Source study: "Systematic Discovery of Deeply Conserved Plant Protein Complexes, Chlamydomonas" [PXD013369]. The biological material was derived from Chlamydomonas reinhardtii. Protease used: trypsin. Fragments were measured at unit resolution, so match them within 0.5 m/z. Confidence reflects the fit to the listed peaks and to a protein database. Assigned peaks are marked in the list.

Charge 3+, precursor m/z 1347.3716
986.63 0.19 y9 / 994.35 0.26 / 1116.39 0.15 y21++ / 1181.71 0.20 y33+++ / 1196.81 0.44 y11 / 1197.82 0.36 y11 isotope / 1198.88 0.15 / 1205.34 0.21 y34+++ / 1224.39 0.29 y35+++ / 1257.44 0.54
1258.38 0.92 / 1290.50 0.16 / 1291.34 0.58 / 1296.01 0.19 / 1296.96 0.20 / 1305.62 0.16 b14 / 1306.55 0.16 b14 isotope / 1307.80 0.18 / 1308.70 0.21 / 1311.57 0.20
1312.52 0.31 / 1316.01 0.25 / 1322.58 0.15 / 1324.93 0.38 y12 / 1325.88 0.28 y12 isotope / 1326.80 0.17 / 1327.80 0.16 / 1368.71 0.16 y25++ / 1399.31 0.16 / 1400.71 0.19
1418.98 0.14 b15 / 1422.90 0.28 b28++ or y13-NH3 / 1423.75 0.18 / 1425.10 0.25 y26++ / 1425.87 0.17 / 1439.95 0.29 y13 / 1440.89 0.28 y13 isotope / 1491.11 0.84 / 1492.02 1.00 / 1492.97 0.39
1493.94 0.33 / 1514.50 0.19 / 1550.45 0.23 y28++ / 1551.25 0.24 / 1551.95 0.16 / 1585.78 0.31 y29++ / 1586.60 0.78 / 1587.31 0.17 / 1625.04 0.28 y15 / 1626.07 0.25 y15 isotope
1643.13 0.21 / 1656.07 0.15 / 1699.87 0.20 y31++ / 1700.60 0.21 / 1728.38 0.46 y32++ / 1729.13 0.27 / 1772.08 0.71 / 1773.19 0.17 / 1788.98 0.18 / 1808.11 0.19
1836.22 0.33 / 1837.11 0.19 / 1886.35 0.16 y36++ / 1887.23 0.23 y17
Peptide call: VAVTGASGNIANHLLFMLASGEVYGKDQPIALQLLGSER
Conf.: 0.90
Mods: none
Calculated monoisotopic mass: 4039.1201 Da
Error: -6.7 ppm
Explained intensity: 34%
Source protein: malate dehydrogenase (NADP(+)) (NADP-mdh, Q9FNS5)
Neutral mass: 4039.093 Da
Stretches of unproven order: V1-V3, N9-I10, N12-H13, F16-L18, A19-E22, V23-Y24, G25-K26, P29-I30, A31-R39